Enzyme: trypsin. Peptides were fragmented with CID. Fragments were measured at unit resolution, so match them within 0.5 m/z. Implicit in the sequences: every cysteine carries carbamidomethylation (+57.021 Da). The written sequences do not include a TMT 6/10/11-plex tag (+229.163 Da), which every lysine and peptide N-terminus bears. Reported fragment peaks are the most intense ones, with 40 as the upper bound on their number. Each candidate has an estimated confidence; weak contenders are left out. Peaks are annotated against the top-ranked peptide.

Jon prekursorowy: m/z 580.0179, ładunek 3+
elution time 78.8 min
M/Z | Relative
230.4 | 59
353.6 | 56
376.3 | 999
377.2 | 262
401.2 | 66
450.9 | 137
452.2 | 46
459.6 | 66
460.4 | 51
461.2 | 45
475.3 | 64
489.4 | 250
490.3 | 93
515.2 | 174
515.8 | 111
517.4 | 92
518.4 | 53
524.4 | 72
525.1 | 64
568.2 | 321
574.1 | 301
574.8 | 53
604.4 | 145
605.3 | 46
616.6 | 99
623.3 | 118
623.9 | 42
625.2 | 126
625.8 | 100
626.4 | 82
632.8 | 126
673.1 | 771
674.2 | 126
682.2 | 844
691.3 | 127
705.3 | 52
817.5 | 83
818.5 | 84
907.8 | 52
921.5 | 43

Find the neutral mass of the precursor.
The expression (m/z − 1.00728) × 3 evaluates to 1737.032 Da.

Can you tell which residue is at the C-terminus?
K = lysine.

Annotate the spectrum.
y1 = 376.3, y2 = 489.4, y3 = 604.4, y4 = 691.3, y6 = 921.5, b5 = 817.5, b7²⁺ = 524.4, b9²⁺ = 625.8, b10²⁺ = 682.2, y6-H2O²⁺ = 452.2, b6-H2O²⁺ = 450.9, b10-H2O²⁺ = 673.1, b7-H2O²⁺ or b7-NH3²⁺ = 515.8, y8²⁺ or b8²⁺ = 568.2, b9-H2O²⁺ or y9-NH3²⁺ = 616.6, prec-H2O³⁺ = 574.1, y1 M+1 = 377.2, y3 M+1 = 605.3

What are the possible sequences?
IFLTLTESDLK 0.99

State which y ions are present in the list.
y1, y2, y3, y4 and y6.

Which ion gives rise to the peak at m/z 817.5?
Ion b5 is the peak at m/z 817.5: the first 5 residues (IFLTL), charge 1+.

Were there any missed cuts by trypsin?
The peptide contains none.